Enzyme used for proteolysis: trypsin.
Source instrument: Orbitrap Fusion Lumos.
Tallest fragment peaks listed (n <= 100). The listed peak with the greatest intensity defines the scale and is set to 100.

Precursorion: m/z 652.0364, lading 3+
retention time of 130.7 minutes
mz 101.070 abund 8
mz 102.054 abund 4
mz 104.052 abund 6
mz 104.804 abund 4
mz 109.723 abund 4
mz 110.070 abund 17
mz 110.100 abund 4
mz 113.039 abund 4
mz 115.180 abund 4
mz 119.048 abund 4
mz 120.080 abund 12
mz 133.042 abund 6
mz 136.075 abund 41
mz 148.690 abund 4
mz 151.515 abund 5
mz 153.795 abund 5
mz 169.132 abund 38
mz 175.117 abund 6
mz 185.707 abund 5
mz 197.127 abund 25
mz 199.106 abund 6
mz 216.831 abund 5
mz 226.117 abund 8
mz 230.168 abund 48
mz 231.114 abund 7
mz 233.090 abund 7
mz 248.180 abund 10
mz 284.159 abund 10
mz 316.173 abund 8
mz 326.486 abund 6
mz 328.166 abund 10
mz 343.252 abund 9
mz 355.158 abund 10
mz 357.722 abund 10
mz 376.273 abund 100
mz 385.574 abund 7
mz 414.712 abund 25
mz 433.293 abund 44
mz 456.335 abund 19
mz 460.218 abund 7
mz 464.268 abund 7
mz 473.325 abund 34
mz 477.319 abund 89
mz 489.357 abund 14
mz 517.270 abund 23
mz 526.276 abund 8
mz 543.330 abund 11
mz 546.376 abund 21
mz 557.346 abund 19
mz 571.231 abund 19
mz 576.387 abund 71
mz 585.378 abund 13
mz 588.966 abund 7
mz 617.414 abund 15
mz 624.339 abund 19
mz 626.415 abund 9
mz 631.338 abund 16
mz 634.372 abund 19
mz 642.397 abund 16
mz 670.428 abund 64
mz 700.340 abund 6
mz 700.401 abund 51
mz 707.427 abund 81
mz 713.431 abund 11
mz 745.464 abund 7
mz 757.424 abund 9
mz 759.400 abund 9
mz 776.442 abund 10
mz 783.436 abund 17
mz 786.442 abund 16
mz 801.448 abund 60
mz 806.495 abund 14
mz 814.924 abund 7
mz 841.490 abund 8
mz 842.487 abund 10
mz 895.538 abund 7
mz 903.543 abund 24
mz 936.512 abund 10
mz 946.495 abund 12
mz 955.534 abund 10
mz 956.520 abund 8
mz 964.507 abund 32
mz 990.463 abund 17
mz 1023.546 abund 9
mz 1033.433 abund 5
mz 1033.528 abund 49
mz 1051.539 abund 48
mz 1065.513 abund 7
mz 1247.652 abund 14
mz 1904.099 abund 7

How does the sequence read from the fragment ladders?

The precursor has m/z 652.0364 and charge 3+, which gives a neutral mass of 1953.087 Da.

Reading the y ions from the C-terminus, with water plus a proton (19.018) as the start:
y1 376.273: +357.255 = K(+229.16)
y2 477.319: +101.046 = T
y3 576.387: +99.068 = V
y4 707.427: +131.040 = M
y5 806.495: +99.068 = V
y6 903.543: +97.048 = P
Whole peptide (MH+) minus the last y ion: 1050.55 = a stretch of undetermined residues

b series, N-terminal end first, starting from the mass of a proton (1.007):
b1 343.252: +342.245 = L/I with the terminal +229.16
b2 456.335: +113.083 = L/I
b3 585.378: +129.043 = E
b4 700.401: +115.023 = D
b5 801.448: +101.047 = T
b6 964.507: +163.059 = Y
b7 1051.539: +87.032 = S
b9 1247.652: +196.113 = maybe P + V; order not shown

(tmt)-LIEDTYSPVMVTK(tmt) matches; calculated mass 1953.090 Da. The ladders do not distinguish L from I.

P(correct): 0.99
Ion assignments: {"y1": 376.273, "y2": 477.319, "y3": 576.387, "y4": 707.427, "y5": 806.495, "y6": 903.543, "b1": 343.252, "b2": 456.335, "b3": 585.378, "b4": 700.401, "b5": 801.448, "b6": 964.507, "b7": 1051.539, "b9": 1247.652, "b5-H2O": 783.436, "b6-H2O": 946.495, "b7-H2O": 1033.528, "a6": 936.512, "a7": 1023.546, "int PV-CO": 169.132, "int PV": 197.127, "int VM": 231.114, "int SPV": 284.159, "int PVM": 328.166, "immonium E": 102.054, "immonium M": 104.052, "immonium Y": 136.075, "intact tag": 230.168}
Apparently also in the isolation window: (tmt)-DVLLPQETDVALGK(tmt) [z=3] - y2 433.293, y3 546.376, b3 557.346, y4 617.414, b4 670.428, b6 895.538